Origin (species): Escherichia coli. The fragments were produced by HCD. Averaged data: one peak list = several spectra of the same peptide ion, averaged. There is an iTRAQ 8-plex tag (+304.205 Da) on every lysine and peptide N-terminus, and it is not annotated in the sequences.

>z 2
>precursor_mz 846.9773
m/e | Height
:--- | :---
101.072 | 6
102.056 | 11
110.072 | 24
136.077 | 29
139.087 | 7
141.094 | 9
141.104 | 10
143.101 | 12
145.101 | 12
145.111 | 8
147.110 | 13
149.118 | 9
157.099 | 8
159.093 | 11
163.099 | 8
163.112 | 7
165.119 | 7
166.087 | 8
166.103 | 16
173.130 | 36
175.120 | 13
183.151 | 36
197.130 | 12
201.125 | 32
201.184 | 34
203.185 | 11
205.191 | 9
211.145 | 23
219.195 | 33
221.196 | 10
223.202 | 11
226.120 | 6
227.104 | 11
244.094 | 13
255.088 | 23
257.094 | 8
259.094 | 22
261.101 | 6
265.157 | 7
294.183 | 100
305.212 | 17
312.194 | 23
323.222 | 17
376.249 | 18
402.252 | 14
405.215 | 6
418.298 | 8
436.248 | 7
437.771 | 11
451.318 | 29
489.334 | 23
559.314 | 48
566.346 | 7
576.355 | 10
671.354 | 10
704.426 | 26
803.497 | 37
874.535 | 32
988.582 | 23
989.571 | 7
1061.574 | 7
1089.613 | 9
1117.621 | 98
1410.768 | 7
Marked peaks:
imm(Q): 101.072
imm(E): 102.056
y1: 166.087
y2: 265.157
int(PIT-18): 294.183
cleaved tag: 305.212
int(PIT): 312.194
b1: 376.249
b2: 489.334
b4: 704.426
b5: 803.497
b6: 874.535
b7: 988.582
b7 M+1: 989.571
a8: 1089.613
b8: 1117.621
Match: ALSQVANEPITVF 0.55; else ALQSVANEPITVF 0.40
These differ by one swap of neighbours.